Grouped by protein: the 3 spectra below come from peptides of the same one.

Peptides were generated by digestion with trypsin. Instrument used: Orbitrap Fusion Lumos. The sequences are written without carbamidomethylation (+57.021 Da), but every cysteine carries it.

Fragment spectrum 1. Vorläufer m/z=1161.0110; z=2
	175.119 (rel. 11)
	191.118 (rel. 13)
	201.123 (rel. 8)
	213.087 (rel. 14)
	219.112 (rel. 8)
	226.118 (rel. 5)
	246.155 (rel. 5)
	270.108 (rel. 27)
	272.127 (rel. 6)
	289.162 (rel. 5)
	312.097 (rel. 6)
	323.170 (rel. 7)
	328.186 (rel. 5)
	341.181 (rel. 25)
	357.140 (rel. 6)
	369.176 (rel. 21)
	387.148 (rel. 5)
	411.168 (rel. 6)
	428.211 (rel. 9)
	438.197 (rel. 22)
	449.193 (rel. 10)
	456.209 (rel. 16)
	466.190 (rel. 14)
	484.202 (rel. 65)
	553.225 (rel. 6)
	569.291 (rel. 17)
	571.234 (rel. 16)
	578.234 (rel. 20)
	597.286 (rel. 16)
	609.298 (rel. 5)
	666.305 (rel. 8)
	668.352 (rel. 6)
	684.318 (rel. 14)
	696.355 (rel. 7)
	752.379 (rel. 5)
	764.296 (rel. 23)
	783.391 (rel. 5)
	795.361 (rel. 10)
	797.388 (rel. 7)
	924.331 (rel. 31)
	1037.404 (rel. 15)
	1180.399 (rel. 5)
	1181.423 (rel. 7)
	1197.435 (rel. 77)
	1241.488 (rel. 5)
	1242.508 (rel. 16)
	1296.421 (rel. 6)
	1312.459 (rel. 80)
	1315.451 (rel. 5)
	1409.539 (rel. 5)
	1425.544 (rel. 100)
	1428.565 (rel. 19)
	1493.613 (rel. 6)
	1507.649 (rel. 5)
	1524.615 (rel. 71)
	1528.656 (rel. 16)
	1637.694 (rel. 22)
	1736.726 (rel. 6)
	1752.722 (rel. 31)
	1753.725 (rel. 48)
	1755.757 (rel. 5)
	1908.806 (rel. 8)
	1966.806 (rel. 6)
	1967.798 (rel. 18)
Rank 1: ISPDGVDIVLDCLCGEECNR, 0.99
Fragment matches:
ion	m/z
y11	1425.544
y10	1312.459
y9	1197.435
y12	1524.615
int(PDGVD)	484.202
y14 isotope	1753.725
y14	1752.722
y7	924.331
int(PDG)	270.108
y6	764.296
y13	1637.694
int(PDGV)	369.176
y4	578.234
b6	569.291
int(PDGVDI)	597.286
y8	1037.404
int(PD)	213.087
b7	684.318
y1	175.119
y3	449.193
y16	1908.806
b7-H2O	666.305
b2	201.123
int(SPDG)	357.140
y9-NH3	1180.399
int(DGVD)	387.148
y2	289.162
int(VDI)	328.186

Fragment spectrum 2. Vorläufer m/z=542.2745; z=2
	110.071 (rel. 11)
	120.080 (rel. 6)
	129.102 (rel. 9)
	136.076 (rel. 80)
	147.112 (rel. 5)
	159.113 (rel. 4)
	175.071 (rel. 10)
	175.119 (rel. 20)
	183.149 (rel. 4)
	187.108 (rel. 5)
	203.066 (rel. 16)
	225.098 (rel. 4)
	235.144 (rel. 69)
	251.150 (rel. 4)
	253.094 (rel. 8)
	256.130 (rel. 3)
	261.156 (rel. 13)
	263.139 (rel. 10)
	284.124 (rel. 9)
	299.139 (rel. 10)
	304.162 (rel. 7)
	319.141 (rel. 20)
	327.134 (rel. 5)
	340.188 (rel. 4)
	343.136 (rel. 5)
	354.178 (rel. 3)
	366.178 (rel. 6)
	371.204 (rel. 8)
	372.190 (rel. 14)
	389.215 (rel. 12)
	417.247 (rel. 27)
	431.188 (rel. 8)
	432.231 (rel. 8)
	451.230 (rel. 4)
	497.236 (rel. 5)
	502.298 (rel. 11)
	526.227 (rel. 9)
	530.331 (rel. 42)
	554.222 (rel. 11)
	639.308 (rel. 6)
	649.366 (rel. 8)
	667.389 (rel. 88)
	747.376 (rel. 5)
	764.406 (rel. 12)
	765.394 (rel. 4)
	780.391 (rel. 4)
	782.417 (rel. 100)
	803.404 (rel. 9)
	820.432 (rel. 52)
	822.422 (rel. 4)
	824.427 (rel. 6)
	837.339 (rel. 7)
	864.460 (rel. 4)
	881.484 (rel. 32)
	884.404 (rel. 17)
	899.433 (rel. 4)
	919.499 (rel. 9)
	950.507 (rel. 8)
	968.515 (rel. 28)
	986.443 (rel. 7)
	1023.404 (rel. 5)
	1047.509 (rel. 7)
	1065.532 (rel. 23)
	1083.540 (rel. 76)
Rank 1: DSVDHLLER, 0.99
Fragment matches:
ion	m/z
y6	782.417
y5	667.389
p	1083.540
y4	530.331
y7	881.484
y8	968.515
y3	417.247
y1	175.119
b2	203.066
y6-H2O	764.406
b5	554.222
H immonium	110.071
a2	175.071
b3-H2O	284.124
a5	526.227
y8-H2O	950.507
int(DH)	253.094
y2	304.162
int(DHL)	366.178
int(SV)	187.108
y6-NH3	765.394
b7	780.391
int(DH-CO)	225.098
int(SV-CO)	159.113
y7-NH3	864.460
int(HL)	251.150
Probable co-eluting peptide: YVGNFIQNK (2+), giving y1 147.112, y2 261.156, b2 263.139, y3 389.215, y4 502.298, y5 649.366, y7 820.432, y8 919.499

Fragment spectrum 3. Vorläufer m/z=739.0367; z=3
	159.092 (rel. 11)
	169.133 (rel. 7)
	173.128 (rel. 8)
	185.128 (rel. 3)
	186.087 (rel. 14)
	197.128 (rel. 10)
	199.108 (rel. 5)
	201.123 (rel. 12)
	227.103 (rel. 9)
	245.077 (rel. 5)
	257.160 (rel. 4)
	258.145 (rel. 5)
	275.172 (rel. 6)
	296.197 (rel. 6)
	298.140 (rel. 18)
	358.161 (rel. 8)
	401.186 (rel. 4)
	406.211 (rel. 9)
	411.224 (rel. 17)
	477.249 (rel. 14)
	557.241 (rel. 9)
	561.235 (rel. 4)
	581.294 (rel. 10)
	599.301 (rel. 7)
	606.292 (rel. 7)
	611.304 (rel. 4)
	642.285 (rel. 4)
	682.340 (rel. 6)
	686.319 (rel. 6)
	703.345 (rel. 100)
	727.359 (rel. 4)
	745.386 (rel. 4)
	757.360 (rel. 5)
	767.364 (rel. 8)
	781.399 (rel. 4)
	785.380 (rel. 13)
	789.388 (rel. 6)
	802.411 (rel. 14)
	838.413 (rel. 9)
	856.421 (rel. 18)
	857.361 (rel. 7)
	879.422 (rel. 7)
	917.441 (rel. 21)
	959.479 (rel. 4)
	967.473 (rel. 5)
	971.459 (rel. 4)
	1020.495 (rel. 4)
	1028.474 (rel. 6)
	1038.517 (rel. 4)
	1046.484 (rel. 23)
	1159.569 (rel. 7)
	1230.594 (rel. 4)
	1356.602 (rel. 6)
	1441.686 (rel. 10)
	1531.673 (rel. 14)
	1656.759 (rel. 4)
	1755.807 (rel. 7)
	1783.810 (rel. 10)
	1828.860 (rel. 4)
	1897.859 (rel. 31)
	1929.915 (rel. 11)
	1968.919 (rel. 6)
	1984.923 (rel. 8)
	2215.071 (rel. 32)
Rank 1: VTPVVDSTWAIEDVPEAMQK, 0.99
Fragment matches:
ion	m/z
y6	703.345
y9	1046.484
y8	917.441
int(PEA)	298.140
int(PVVD)	411.224
y4	477.249
y7	802.411
y7-NH3	785.380
b2	201.123
W immonium	159.092
int(PV)	197.128
int(PE)	227.103
int(PEAMQ)	557.241
y3	406.211
int(IED)	358.161
a2	173.128
y10	1159.569
int(PVVDST)	599.301
y5	606.292
int(PV-CO)	169.133
int(PVV)	296.197
y6-NH3	686.319
y9-H2O	1028.474
y2	275.172
y2-NH3	258.145
int(TP)	199.108
int(ED)	245.077
b10-H2O	1038.517
y2-H2O	257.160
y11	1230.594
int(AI)	185.128

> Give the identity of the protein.
Enoyl reductase (ER) domain-containing protein (g.38487, A0A1B6H4T7, Cuerna arida).

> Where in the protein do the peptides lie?
DSVDHLLER (69-77), ISPDGVDIVLDCLCGEECNR (88-107), VTPVVDSTWAIEDVPEAMQK (193-212).

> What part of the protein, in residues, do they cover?
49 of 278 residues covered (18%).